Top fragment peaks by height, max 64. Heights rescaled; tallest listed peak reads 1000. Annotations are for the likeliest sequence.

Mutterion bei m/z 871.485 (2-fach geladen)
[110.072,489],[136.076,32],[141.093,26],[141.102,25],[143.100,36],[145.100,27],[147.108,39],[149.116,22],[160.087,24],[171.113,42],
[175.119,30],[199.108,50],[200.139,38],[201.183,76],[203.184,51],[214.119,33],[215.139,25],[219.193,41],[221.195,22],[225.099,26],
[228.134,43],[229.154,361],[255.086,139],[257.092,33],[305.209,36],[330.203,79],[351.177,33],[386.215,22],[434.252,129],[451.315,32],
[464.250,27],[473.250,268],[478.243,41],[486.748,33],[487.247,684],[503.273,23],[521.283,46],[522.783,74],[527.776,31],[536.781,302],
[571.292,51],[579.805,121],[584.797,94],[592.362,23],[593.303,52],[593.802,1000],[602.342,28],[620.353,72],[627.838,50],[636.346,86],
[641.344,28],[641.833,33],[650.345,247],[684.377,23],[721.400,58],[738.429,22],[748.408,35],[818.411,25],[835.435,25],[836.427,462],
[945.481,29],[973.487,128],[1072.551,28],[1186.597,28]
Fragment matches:
229.154 → y2 +PL
330.203 → y3 +T
434.252 → b1 +[iTRAQ8plex]-E
521.283 → b2 +S
620.353 → b3 +V
721.400 → b4 +T
836.427 → b5 +D
973.487 → b6 +H
487.247 → b6²⁺
1072.551 → b7 +V
536.781 → b7²⁺
1186.597 → b8 +N
593.802 → b8²⁺
650.345 → b9²⁺ +L
503.273 → b2-H2O
602.342 → b3-H2O
818.411 → b5-H2O
478.243 → b6-H2O²⁺
527.776 → b7-H2O²⁺
584.797 → b8-H2O²⁺
641.344 → b9-H2O²⁺
641.833 → b9-NH3²⁺
748.408 → b11-H2O²⁺
592.362 → a3
171.113 → internal-TP-CO
199.108 → internal-TP
200.139 → internal-NL-CO
214.119 → internal-VN
215.139 → internal-IT
228.134 → internal-NL
351.177 → internal-HVN
110.072 → imm H
305.209 → intact tag
Candidate: [iTRAQ8plex]-ESVTDHVNLITPL [almost certain]
Cleavages seen: 11 of 12
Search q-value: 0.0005
Protein match: Serum amyloid P-component (APCS, P02743)
Residues: 33-45
Precursor neutral mass: 1740.955 Da
Specificity: one end was not made by the enzyme

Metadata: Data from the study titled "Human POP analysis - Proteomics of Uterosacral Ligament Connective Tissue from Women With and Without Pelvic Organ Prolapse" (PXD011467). The sample originates from Homo sapiens. The study looks for proteins that differ in uterosacral ligament connective tissue between women with pelvic organ prolapse and control women. Tissue from four prolapse patients and four controls was labelled with iTRAQ, and the labelled samples were pooled and analysed together; candidates were checked by western blot. Recorded for this sample: material: uterosacral ligament connective tissue. Proteins were cut into peptides with trypsin. What were the spectra measured on? Q Exactive.